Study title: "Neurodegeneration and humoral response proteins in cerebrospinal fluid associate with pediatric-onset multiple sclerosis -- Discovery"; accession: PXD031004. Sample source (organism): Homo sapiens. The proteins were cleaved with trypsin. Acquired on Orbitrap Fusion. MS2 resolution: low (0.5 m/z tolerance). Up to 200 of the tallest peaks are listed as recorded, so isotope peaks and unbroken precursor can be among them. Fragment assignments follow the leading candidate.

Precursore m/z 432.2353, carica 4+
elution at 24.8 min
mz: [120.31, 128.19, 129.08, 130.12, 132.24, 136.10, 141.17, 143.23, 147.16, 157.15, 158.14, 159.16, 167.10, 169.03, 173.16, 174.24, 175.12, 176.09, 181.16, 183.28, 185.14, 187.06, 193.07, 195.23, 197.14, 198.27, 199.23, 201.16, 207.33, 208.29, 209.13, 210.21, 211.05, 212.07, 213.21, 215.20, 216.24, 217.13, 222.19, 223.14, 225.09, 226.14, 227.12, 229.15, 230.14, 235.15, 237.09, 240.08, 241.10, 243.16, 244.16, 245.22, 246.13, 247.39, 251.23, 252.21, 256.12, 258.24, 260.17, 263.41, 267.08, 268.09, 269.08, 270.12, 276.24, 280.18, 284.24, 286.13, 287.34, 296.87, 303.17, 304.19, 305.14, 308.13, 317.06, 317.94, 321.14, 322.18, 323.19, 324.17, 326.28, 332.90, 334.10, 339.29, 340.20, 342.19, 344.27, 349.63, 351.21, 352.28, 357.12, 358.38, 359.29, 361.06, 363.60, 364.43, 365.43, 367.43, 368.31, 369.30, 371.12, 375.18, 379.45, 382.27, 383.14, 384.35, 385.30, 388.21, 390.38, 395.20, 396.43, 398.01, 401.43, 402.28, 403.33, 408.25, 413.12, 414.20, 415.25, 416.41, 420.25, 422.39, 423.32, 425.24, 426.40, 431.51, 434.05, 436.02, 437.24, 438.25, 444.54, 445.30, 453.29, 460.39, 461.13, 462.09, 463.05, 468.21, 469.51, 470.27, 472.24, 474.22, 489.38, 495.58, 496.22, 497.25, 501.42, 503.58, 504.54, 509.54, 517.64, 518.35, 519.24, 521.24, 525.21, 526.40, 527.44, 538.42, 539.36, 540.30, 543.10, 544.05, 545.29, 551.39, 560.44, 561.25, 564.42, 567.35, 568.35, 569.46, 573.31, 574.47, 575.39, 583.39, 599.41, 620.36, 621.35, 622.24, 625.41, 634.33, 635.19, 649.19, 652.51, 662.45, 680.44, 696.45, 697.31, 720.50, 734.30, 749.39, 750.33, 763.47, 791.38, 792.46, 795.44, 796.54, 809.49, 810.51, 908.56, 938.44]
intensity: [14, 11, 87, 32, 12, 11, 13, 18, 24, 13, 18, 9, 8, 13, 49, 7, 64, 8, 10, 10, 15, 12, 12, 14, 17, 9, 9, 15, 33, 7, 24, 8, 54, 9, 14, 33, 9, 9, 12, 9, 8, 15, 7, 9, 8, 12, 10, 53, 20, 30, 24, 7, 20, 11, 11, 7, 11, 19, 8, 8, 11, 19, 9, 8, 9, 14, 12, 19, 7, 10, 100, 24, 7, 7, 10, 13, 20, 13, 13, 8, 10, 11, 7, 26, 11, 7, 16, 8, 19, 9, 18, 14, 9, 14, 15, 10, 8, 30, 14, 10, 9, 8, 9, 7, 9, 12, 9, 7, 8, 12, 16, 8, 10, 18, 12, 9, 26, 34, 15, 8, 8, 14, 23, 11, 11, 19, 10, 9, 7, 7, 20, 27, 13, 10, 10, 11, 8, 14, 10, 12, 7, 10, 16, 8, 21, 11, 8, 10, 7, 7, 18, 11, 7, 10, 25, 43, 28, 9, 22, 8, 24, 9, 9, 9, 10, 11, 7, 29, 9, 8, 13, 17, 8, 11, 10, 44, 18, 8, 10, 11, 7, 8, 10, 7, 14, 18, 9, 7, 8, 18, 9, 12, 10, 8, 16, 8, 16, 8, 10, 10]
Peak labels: 175.12 -> y1, 303.17 -> y2, 357.12 -> b3, 402.28 -> y3, 469.51 -> y8^2+, 501.42 -> y4, 573.31 -> b5
Best candidate: WIGSETDLEPPVVKR [75%]